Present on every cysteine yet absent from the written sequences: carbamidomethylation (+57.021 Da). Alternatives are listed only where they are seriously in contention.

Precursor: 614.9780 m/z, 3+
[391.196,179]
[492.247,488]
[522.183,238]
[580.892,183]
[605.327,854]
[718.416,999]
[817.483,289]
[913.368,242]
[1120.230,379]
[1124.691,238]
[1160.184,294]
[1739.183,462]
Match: DIYDAGDYLVLITTDR
Confidence in the match: high
Modifications: none
Calculated mass: 1841.9047 Da
Mass error: +4.0 ppm
Matched intensity: 63%
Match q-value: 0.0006
Neutral mass: 1841.912 Da
Peak assignments:
- y3, 391.20
- y4, 492.25
- y5, 605.33
- y6, 718.42
- y7, 817.48
- b8, 913.37

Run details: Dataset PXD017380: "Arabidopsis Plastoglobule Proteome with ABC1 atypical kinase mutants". In terms of species, the sample is from Arabidopsis thaliana. The sample was digested using trypsin. The spectra were recorded on Q Exactive.